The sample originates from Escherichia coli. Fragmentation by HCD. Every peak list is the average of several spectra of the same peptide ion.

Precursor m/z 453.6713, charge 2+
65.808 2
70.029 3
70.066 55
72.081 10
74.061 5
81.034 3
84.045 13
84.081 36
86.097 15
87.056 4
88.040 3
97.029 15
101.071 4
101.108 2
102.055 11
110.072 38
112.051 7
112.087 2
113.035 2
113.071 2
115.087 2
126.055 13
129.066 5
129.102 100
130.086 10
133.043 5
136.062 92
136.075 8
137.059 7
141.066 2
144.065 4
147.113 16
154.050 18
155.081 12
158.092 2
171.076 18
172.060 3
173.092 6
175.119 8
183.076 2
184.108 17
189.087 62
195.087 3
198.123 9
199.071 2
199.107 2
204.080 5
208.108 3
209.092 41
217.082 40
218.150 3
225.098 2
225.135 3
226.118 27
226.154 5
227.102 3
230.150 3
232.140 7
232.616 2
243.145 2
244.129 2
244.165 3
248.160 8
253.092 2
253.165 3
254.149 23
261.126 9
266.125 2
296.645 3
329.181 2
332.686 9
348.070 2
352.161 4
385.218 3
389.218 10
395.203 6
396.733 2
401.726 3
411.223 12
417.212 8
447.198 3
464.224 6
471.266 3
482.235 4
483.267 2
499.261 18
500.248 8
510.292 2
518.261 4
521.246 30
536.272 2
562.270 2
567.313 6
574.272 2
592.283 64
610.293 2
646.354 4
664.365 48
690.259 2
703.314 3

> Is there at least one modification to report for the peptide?
Yes (phosphorylation on S5).

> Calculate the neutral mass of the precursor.
905.328 Da, where the mass equals 2 times (m/z − 1.00728).

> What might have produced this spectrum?
SEAGS[Phospho]YGR 99%

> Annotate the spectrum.
84.05 -> immonium E-H2O; 102.06 -> immonium E; 112.09 -> immonium R-NH3; 136.08 -> immonium Y; 158.09 -> y1-NH3; 175.12 -> y1; 189.09 -> a2; 199.07 -> b2-H2O; 217.08 -> b2; 232.14 -> y2; 232.62 -> y4-H3PO4++; 261.13 -> y5-H3PO4++; 296.65 -> y6-H3PO4++; 395.20 -> y3; 464.22 -> y4-H3PO4; 521.25 -> y5-H3PO4; 592.28 -> y6-H3PO4; 690.26 -> y6

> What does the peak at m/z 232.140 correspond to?
The peak at m/z 232.140 is y2: the last 2 residues (GR), charge 1+.

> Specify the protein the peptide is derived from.
Serine--tRNA ligase (serS, P0A8L1), residues 269 to 276.

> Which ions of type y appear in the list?
y1, y2, y3 and y6.